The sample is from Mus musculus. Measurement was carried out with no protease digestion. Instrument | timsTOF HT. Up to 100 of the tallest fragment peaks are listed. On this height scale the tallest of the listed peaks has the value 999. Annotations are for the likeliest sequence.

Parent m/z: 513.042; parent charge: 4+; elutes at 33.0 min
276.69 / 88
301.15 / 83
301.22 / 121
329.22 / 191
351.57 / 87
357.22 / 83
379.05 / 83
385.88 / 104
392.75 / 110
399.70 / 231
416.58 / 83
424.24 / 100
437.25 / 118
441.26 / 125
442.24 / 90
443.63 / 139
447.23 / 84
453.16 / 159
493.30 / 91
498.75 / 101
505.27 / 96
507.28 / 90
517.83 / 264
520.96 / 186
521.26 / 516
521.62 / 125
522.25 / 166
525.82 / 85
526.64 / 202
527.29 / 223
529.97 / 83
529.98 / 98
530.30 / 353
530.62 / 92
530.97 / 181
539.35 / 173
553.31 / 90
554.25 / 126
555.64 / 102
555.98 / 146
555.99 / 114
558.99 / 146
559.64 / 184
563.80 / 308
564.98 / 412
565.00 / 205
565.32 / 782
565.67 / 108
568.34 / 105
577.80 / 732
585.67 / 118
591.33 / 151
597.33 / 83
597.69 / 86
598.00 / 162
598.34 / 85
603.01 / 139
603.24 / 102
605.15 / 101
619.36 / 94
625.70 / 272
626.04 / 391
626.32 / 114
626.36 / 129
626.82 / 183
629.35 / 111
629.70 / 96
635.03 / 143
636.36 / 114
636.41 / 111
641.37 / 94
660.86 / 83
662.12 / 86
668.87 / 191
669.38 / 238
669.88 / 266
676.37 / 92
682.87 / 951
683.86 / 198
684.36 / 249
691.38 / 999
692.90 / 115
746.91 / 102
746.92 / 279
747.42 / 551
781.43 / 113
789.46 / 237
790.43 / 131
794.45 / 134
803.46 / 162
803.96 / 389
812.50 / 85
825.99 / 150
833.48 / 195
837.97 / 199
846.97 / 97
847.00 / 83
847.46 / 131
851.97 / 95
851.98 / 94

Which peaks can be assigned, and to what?
y3 +PLQ (357.22), b4 (554.25), b8^2+ (521.26), b9^2+ +I (577.80), b10^2+ +P (626.32), b11^2+ +L (682.87), b12^2+ +K (746.92), b13^2+ +I (803.46), b14^2+ +S (846.97), b14^3+ (564.98), b15^3+ +P (597.33), b16^3+ +L (635.03), y14-H2O^2+ (803.96), b7-NH3^2+ (447.23), b13-H2O^2+ (794.45), b14-H2O^2+ (837.97), internal KIS (329.22), internal PLKIS (539.35), internal PLKISP (636.41), b14^3+ isotope (565.32)

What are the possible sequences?
RHMESRIMIPLKISPLQ
Match probability: 99%
Other candidates: none

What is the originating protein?
Protein NipSnap homolog 1 (Nipsnap1, O55125), residues 268 to 284.